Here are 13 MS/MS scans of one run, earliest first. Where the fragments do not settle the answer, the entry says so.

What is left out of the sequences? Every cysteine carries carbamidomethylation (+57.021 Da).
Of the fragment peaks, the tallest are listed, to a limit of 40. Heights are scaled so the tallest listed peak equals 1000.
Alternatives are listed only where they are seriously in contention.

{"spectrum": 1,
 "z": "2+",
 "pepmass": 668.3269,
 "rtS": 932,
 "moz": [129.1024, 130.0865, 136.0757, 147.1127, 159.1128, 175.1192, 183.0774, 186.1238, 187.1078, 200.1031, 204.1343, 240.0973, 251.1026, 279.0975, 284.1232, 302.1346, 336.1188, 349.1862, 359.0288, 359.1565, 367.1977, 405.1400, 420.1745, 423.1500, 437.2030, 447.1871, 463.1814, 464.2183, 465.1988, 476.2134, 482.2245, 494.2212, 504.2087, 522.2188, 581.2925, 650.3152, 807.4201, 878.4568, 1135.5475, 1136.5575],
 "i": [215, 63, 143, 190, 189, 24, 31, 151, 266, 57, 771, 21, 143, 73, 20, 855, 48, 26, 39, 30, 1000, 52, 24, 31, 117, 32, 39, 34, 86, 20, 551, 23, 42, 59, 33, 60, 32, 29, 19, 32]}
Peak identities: none made
Match: none found
Precursor neutral mass: 1334.639 Da

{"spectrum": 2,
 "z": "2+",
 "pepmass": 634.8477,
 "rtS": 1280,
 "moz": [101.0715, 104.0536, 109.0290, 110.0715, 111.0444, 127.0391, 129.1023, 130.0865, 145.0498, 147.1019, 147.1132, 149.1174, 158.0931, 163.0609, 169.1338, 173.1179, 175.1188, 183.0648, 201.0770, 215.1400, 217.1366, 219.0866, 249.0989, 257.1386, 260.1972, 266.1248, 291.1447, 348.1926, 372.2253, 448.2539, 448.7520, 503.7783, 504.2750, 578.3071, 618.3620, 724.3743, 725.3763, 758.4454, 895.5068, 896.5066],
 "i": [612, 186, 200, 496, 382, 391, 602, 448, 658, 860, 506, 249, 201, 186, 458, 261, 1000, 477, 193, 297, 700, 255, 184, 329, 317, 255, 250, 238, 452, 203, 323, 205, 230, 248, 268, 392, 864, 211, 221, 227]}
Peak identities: 101.0715 -> imm Q; 104.0536 -> imm M; 110.0715 -> imm H; 129.1023 -> y1-H2O; 130.0865 -> y1-NH3; 147.1132 -> y1; 217.1366 -> a2; 260.1972 -> y2; 448.2539 -> y7²⁺; 448.7520 -> y7²⁺ isotope; 503.7783 -> y8-NH3²⁺; 504.2750 -> y8-NH3²⁺ isotope; 758.4454 -> y6; 895.5068 -> y7; 896.5066 -> y7 isotope
Match: IMQHQIEQLK at M+1
Certainty: medium
Precursor neutral mass: 1267.681 Da (M+1 peak)

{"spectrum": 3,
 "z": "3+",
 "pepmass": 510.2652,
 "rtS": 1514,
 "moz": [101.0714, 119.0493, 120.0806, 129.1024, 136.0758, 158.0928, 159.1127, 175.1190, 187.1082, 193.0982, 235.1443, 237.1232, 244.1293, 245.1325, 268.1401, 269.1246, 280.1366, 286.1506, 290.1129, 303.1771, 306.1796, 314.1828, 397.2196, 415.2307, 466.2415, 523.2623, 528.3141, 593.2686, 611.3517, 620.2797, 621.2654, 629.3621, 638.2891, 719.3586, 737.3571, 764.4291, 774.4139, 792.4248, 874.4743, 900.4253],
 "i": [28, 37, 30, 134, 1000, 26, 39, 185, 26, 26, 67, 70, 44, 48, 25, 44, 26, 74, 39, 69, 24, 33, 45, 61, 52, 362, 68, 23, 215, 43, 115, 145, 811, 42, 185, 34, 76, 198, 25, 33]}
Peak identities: 101.0714 -> imm Q; 136.0758 -> imm Y; 158.0928 -> y1-NH3; 175.1190 -> y1; 286.1506 -> y2-NH3; 303.1771 -> y2; 306.1796 -> b6-H2O²⁺; 314.1828 -> b3; 397.2196 -> b4-H2O; 415.2307 -> b4; 466.2415 -> y3; 523.2623 -> y4; 528.3141 -> b5; 611.3517 -> b6-H2O; 621.2654 -> y5-NH3; 629.3621 -> b6; 638.2891 -> y5; 737.3571 -> y6; 764.4291 -> a7; 774.4139 -> b7-H2O; 792.4248 -> b7; 874.4743 -> b8-NH3; 900.4253 -> y7
Match: KGQTLTYVN[Deamidated]GYQR
Certainty: high
Formula: C67H105N19O22
Theoretical neutral mass: 1527.7682 Da
Precursor mass error: +3.7 ppm
Precursor neutral mass: 1527.774 Da

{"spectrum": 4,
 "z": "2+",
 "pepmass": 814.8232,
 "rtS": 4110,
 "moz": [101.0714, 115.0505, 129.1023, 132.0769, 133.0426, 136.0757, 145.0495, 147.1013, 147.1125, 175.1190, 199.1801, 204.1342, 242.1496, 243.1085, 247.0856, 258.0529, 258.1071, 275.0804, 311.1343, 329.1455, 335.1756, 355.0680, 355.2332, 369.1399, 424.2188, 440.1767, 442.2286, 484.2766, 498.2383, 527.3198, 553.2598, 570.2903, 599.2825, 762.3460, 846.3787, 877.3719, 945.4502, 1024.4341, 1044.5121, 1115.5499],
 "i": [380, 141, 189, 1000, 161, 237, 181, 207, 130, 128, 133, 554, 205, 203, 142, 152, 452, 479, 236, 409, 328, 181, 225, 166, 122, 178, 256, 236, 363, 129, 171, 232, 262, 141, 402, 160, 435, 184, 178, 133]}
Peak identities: 101.0714 -> imm Q; 129.1023 -> y1-H2O; 133.0426 -> imm C(cam); 136.0757 -> imm Y; 147.1125 -> y1; 204.1342 -> y2; 247.0856 -> a2; 258.0529 -> b2-NH3; 275.0804 -> b2; 335.1756 -> y3; 498.2383 -> y4; 599.2825 -> y5; 762.3460 -> y6; 877.3719 -> y7; 1024.4341 -> y8
Match: NCSDQFDYTYMGK
Certainty: high
Formula: C69H97N17O25S2
Theoretical neutral mass: 1627.6283 Da
Precursor mass error: +2.2 ppm
Precursor neutral mass: 1627.632 Da
Specificity: one end was not made by the enzyme

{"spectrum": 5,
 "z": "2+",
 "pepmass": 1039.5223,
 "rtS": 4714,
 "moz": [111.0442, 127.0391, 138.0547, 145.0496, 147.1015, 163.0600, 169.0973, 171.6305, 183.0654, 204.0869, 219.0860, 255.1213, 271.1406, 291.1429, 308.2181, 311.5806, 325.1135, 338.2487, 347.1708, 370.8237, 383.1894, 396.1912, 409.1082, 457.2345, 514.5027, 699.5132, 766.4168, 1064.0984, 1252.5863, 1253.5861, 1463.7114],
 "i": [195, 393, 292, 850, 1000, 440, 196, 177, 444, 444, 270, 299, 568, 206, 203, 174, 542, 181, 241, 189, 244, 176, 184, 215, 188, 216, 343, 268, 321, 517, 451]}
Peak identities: 271.1406 -> b3; 457.2345 -> b5; 1252.5863 -> y15; 1253.5861 -> y15 isotope
Match: QAAVSASPLPSASGAGGTVAGHSP at M+1
Certainty: low
Precursor neutral mass: 2077.030 Da (M+1 peak)

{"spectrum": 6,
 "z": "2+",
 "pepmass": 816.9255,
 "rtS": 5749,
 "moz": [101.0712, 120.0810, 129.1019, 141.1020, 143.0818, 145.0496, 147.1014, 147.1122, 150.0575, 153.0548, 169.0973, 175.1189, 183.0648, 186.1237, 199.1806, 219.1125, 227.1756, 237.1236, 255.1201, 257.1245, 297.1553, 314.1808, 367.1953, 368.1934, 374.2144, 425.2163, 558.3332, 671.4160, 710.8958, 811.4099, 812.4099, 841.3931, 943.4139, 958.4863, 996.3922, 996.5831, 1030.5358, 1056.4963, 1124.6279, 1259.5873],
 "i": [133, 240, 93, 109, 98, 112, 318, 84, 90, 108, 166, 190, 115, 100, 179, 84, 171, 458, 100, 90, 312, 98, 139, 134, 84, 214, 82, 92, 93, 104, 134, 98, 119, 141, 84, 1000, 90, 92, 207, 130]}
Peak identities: 101.0712 -> imm Q; 120.0810 -> imm F; 175.1189 -> y1; 199.1806 -> a2; 227.1756 -> b2; 811.4099 -> y8; 812.4099 -> y8 isotope; 958.4863 -> y9
Match: ILFNDAFAQTAGHAR at M+1
Certainty: medium
Precursor neutral mass: 1631.836 Da (M+1 peak)

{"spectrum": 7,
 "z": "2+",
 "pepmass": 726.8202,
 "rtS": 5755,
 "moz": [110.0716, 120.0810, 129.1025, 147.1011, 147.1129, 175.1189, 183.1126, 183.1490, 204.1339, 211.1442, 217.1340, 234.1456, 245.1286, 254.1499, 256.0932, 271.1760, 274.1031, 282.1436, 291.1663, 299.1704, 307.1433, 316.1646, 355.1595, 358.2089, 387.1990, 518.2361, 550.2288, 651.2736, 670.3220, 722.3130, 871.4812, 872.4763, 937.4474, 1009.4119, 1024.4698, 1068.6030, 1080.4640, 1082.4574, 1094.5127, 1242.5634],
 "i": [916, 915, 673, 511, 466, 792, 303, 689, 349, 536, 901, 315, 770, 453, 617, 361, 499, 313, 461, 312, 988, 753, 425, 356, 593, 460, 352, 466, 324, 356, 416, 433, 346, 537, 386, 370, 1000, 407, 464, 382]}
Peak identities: 175.1189 -> y1; 256.0932 -> b3-H2O; 274.1031 -> b3; 355.1595 -> b4-H2O; 387.1990 -> y3; 518.2361 -> y4; 1080.4640 -> y9
Match: N[Deamidated]GTVASCMLMPDR
Certainty: high
Formula: C57H97N17O21S3
Theoretical neutral mass: 1451.6207 Da
Precursor mass error: +3.5 ppm
Precursor neutral mass: 1451.626 Da

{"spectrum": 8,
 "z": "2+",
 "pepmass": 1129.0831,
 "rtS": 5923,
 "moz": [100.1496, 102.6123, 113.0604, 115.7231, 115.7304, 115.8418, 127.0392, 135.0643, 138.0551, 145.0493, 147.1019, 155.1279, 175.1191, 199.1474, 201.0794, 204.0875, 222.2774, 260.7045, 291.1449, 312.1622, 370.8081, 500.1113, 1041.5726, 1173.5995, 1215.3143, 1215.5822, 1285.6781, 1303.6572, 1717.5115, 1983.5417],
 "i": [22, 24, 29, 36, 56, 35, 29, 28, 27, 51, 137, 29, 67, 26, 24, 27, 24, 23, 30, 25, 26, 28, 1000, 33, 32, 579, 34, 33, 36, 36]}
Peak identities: none made
Match: no reliable match
Precursor neutral mass: 2256.152 Da

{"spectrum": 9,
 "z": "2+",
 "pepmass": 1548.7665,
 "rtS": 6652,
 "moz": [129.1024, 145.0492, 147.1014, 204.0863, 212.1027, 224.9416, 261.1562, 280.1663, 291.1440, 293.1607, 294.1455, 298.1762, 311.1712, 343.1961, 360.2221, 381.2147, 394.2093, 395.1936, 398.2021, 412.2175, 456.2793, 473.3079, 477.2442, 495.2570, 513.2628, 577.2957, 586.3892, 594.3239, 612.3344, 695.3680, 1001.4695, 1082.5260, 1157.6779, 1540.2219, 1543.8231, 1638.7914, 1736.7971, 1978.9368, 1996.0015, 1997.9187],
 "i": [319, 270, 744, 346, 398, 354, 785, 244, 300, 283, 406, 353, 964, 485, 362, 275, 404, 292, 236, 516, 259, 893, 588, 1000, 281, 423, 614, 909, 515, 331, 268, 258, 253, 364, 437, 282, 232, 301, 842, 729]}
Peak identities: 129.1024 -> y1-H2O; 212.1027 -> b2; 261.1562 -> y2; 280.1663 -> internal-PVT-H2O; 293.1607 -> b3-H2O; 294.1455 -> b3-NH3; 298.1762 -> internal-PVT; 311.1712 -> b3; 343.1961 -> y3-NH3; 360.2221 -> y3; 394.2093 -> b4-H2O; 395.1936 -> b4-NH3; 412.2175 -> b4; 456.2793 -> y4-NH3; 473.3079 -> y4; 495.2570 -> b5-H2O; 513.2628 -> b5; 586.3892 -> y5; 594.3239 -> b6-H2O; 612.3344 -> b6; 695.3680 -> b7-H2O; 1001.4695 -> b9; 1082.5260 -> b10-H2O; 1978.9368 -> y18-NH3; 1996.0015 -> y18
Match: NPVTTVTQCVPEMSEHEANTNAVILVNK at M+1
Certainty: fairly high
Formula: C130H215N37O46S2
Theoretical neutral mass: 3094.5063 Da
Precursor neutral mass: 3095.518 Da (M+1 peak)

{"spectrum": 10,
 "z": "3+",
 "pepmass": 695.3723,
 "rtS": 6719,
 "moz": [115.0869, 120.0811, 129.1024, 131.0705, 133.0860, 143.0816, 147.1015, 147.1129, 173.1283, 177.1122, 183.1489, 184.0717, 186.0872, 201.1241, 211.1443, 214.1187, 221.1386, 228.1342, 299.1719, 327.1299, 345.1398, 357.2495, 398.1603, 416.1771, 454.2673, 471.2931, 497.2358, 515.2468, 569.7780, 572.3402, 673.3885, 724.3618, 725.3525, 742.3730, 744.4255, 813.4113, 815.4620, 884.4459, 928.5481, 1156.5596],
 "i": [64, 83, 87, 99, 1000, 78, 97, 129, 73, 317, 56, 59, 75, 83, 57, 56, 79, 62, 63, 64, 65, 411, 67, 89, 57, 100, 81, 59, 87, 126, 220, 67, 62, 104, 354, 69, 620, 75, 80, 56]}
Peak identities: 115.0869 -> internal-AA-CO; 129.1024 -> y1-H2O; 143.0816 -> internal-AA; 147.1129 -> y1; 173.1283 -> internal-SL-CO; 183.1489 -> internal-PL-CO; 186.0872 -> internal-AN; 201.1241 -> internal-SL; 211.1443 -> internal-PL; 214.1187 -> internal-VN; 228.1342 -> internal-NI; 299.1719 -> internal-NIA; 327.1299 -> b4-H2O; 345.1398 -> b4; 357.2495 -> y3; 416.1771 -> b5; 454.2673 -> y4-NH3; 471.2931 -> y4; 497.2358 -> b6-H2O; 515.2468 -> b6; 572.3402 -> y5; 673.3885 -> y6; 724.3618 -> b8-H2O; 725.3525 -> b8-NH3; 742.3730 -> b8; 744.4255 -> y7; 813.4113 -> b9; 815.4620 -> y8; 884.4459 -> b10; 928.5481 -> y9; 1156.5596 -> b13
Match: AGTDAVNIAAANSLAATTNPLK
Certainty: high
Formula: C88H150N26O32
Theoretical neutral mass: 2083.0909 Da
Precursor mass error: +2.0 ppm
Precursor neutral mass: 2083.095 Da
Specificity: one end was not made by the enzyme

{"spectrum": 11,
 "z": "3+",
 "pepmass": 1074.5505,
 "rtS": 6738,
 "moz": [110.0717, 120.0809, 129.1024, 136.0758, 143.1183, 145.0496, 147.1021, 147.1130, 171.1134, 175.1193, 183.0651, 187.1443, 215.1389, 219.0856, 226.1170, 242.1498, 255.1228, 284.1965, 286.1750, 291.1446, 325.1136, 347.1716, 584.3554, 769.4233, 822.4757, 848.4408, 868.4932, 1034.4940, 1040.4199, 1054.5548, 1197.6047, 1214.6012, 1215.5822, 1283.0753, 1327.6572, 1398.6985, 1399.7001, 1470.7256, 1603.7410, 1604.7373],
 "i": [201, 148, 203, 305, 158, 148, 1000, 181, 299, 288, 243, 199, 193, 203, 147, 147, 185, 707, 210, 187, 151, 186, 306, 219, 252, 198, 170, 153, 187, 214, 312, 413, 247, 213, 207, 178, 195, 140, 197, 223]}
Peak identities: 110.0717 -> imm H; 129.1024 -> y1-H2O; 136.0758 -> imm Y; 143.1183 -> a2; 147.1130 -> y1; 171.1134 -> b2; 284.1965 -> b3; 286.1750 -> y5-NH3²⁺; 822.4757 -> y7; 1197.6047 -> y11; 1470.7256 -> y13
Match: GILLQEYQPIHTGGATACIGSCAPHLLTNK at M+1
Certainty: low
Precursor neutral mass: 3220.630 Da (M+1 peak)

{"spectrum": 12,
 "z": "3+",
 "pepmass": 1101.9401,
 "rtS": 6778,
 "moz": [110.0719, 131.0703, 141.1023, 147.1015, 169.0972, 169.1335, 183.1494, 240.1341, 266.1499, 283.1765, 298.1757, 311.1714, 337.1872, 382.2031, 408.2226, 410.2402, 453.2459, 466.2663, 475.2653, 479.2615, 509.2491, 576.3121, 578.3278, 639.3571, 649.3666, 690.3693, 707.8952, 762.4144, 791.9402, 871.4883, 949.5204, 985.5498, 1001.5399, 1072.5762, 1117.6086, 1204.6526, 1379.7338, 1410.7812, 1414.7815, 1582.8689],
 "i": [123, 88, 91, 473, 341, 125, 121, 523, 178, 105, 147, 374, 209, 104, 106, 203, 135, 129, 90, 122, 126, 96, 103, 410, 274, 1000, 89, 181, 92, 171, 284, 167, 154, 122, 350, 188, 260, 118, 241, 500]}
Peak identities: 240.1341 -> internal-AAP; 266.1499 -> internal-APP; 283.1765 -> a4; 298.1757 -> internal-PIS; 311.1714 -> b4; 337.1872 -> internal-PAAP; 408.2226 -> internal-PAAAP; 410.2402 -> b5; 466.2663 -> internal-PAPIS; 475.2653 -> y11²⁺; 479.2615 -> internal-PAAAPA; 578.3278 -> b7; 639.3571 -> y7; 649.3666 -> b8; 707.8952 -> y16²⁺; 791.9402 -> y18²⁺; 949.5204 -> y11; 985.5498 -> b12; 1117.6086 -> y13; 1204.6526 -> y14; 1410.7812 -> b17; 1414.7815 -> y16; 1582.8689 -> y18
Match: AAAPVPAAPPAAPVSAAPAAAPAPISPAPAAAPPAAGAR at M+1
Certainty: fairly high
Formula: C150H240N42O42
Theoretical neutral mass: 3301.7935 Da
Precursor neutral mass: 3302.798 Da (M+1 peak)

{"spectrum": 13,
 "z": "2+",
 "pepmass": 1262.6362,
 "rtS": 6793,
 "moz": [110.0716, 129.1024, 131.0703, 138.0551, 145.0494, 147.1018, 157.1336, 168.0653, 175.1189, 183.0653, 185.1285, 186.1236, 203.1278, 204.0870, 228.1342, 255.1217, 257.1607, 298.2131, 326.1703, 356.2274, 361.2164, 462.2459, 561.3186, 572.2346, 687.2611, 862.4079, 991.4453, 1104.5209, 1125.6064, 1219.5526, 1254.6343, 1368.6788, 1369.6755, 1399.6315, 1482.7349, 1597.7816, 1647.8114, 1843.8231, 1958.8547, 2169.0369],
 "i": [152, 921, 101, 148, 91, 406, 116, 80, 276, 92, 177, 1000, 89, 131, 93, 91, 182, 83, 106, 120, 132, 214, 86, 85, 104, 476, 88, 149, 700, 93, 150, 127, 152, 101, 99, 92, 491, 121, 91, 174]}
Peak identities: 175.1189 -> y1; 228.1342 -> b3; 257.1607 -> internal-AGK; 326.1703 -> internal-PID; 356.2274 -> b4; 462.2459 -> y3; 561.3186 -> y4; 572.2346 -> internal-PIDMD; 687.2611 -> internal-PIDMDD; 1125.6064 -> y9; 1254.6343 -> y10; 1369.6755 -> y11; 1399.6315 -> b13; 1482.7349 -> y12; 1597.7816 -> y13; 1843.8231 -> y15; 1958.8547 -> y16; 2169.0369 -> y18
Match: VAGKPIDMDDIN[Deamidated]EPPQELVTWR
Certainty: fairly high
Formula: C111H174N28O37S
Theoretical neutral mass: 2523.2315 Da
Precursor mass error: +10.4 ppm
Precursor neutral mass: 2523.258 Da

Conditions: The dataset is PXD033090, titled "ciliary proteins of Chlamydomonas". Source species: Chlamydomonas reinhardtii. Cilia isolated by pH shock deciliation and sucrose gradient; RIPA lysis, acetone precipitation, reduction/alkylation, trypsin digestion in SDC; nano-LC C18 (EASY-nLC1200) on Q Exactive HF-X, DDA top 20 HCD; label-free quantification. The sample: strain: 21gr (CC-1690, mt+); genotype: wild type; material: cilia. Enzymatic digestion was performed using trypsin. Fragment ions were generated by HCD.